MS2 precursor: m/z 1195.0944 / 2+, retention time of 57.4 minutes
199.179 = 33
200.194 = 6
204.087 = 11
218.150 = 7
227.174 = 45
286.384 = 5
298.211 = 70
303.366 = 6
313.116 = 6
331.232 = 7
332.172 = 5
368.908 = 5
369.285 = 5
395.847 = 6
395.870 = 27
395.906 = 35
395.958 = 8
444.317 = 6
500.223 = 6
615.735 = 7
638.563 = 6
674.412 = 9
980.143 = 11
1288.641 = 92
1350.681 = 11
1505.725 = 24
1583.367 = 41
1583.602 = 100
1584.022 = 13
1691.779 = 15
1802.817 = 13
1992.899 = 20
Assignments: 218.15 y2 | 331.23 y3 | 444.32 y4 | 674.41 y6 | 1288.64 y11 | 1992.90 y18 | 227.17 b2 | 298.21 b3 | 199.18 a2
Possible sequences: {"IIAVSSQGESEPLEC[+57.0215]DTEIIAK": "fairly confident, 90%"}
PTMs: carbamidomethylation on C15
Calculated monoisotopic mass: 2388.1730 Da
Error: +0.5 ppm
Intensity explained: 44%
Cleavages seen: 8 of 21
Neutral mass: 2388.174 Da

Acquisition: The specimen is from Schistosoma mansoni. The sample: material: esophageal fragment of adult worm; time: adult, 45 days after mouse infection. Peptides were produced with trypsin as the protease. Instrument used: Q Exactive HF.